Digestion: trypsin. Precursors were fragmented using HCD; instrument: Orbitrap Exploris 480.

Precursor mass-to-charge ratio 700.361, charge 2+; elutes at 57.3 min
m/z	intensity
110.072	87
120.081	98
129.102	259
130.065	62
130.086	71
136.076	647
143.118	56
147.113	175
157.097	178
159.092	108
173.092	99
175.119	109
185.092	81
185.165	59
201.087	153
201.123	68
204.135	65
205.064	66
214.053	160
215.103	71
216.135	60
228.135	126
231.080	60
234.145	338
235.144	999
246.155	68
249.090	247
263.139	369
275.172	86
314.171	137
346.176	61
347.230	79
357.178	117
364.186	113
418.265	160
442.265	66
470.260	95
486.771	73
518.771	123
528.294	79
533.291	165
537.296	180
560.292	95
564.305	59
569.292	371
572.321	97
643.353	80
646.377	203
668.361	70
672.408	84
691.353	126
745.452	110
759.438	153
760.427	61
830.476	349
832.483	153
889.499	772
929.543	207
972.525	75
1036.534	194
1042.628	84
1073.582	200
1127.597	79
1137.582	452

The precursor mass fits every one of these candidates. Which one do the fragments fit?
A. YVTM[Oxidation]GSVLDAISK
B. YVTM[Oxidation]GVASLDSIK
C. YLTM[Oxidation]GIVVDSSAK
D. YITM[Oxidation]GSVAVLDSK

A

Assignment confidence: 99%
Marked peaks: 129.10 y1-H2O; 130.09 y1-NH3; 136.08 Y immonium; 147.11 y1; 201.12 internal-VT; 205.06 internal-M[Oxidation]G; 216.14 y2-H2O; 231.08 internal-TM[Oxidation]-H2O; 234.15 y2; 235.14 a2; 249.09 internal-TM[Oxidation]; 263.14 b2; 346.18 b3-H2O; 347.23 y3; 364.19 b3; 418.27 y4; 486.77 y10-CH4SO 2+; 518.77 y10 2+; 533.29 y5; 537.30 y11-CH4SO 2+; 560.29 y11-H2O 2+; 569.29 y11 2+; 646.38 y6; 668.36 parent-CH4SO 2+; 691.35 parent-H2O 2+; 745.45 y7; 832.48 y8; 889.50 y9; 1036.53 y10; 1073.58 y11-CH4SO; 1137.58 y11